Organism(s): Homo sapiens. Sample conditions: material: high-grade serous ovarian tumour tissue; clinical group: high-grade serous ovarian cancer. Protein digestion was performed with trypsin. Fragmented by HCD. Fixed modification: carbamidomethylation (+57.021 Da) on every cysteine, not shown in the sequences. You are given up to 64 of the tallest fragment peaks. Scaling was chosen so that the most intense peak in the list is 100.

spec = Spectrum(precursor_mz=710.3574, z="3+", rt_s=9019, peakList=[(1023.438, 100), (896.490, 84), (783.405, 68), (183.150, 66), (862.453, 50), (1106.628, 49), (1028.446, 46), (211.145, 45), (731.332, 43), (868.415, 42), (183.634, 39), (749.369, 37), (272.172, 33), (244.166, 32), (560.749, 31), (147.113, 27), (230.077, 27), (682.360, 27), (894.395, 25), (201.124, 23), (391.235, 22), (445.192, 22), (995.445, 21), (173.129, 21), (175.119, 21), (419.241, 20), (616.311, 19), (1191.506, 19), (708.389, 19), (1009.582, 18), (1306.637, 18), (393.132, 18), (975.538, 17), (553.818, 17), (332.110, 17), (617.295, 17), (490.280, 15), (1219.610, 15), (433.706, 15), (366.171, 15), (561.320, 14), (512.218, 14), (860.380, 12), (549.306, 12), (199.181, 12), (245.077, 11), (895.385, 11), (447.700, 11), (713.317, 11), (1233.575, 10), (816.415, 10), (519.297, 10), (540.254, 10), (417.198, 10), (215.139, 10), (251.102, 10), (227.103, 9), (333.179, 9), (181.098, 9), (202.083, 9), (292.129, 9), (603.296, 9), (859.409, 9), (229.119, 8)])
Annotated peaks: {"y(1)": 147.11, "y(2)": 244.17, "y(3)": 391.24, "y(4)": 519.30, "y(5)": 682.36, "y(6)": 783.41, "y(7)": 896.49, "y(8)": 1009.58, "y(9)": 1106.63, "y(9)²⁺": 553.82, "b(5)": 616.31, "b(6)": 731.33, "b(6)²⁺": 366.17, "b(7)": 894.40, "b(7)²⁺": 447.70, "b(8)": 1023.44, "b(8)²⁺": 512.22, "b(9)²⁺": 560.75, "b(10)": 1233.58, "b(10)²⁺": 617.30, "b(6)-H2O": 713.32, "a(8)": 995.45, "PI-CO internal": 183.15, "PI internal": 211.15, "IT internal": 215.14, "EP internal": 227.10, "ED internal": 245.08, "YQ internal": 292.13, "SED internal": 332.11}
ID: KRSEDDYEPIITYQFPK [very strong]
Chemical formula: C97H145N23O31 | Monoisotopic mass: 2128.0477 Da | Taxon: Homo sapiens | Stretches of unproven order: K1-D5